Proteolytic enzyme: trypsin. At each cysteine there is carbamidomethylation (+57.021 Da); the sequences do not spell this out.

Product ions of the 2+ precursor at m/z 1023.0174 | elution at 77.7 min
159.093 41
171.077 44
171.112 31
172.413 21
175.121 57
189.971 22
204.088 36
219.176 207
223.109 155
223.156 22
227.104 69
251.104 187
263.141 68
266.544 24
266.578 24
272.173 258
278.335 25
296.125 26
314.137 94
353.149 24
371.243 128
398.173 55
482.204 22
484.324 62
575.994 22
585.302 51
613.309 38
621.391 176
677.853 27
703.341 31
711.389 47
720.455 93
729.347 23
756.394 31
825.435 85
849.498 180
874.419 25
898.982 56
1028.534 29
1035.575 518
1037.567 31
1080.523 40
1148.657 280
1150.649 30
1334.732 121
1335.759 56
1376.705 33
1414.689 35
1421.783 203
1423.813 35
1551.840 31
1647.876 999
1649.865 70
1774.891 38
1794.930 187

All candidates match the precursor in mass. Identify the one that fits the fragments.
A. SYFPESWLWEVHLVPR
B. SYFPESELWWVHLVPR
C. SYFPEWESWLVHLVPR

A.

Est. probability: 99%
Labelled peaks: 159.093: imm(W), 175.121: y1, 223.109: a2, 227.104: int(PE), 251.104: b2, 272.173: y2, 296.125: int(PES-H2O), 314.137: int(PES), 371.243: y3, 398.173: b3, 484.324: y4, 621.391: y5, 711.389: y11^2, 720.455: y6, 849.498: y7, 1035.575: y8, 1148.657: y9, 1334.732: y10, 1421.783: y11, 1647.876: y13, 1794.930: y14